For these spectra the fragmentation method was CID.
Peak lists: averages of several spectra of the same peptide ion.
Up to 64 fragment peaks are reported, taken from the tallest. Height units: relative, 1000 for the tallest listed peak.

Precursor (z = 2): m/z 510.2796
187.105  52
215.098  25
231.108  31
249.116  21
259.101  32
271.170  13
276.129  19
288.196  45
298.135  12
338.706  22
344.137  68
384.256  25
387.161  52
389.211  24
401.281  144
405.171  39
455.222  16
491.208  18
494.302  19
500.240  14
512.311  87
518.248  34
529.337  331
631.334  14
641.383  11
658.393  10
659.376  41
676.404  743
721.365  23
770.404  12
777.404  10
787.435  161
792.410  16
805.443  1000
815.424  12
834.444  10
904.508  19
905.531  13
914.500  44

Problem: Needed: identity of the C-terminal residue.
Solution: R, that is, arginine.

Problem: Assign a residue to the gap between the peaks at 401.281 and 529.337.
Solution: Observed 128.056, residue mass 128.059, matched to glutamine (Q).

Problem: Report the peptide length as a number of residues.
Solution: 8 residues in total.

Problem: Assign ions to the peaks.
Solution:
- 805.443: y6
- 676.404: y5
- 529.337: y4
- 787.435: y6-H2O
- 401.281: y3
- 512.311: y4-NH3
- 344.137: b3
- 387.161: internal-EFQ-H2O
- 187.105: a2
- 288.196: y2
- 659.376: y5-NH3
- 405.171: internal-EFQ
- 518.248: internal-EFQL
- 215.098: b2
- 384.256: y3-NH3
- 389.211: internal-FQL
- 338.706: y5(2+)
- 904.508: y7
- 276.129: internal-FQ
- 491.208: b4
- 271.170: y2-NH3

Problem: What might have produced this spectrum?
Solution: DVEFQLIR
Match probability: 99%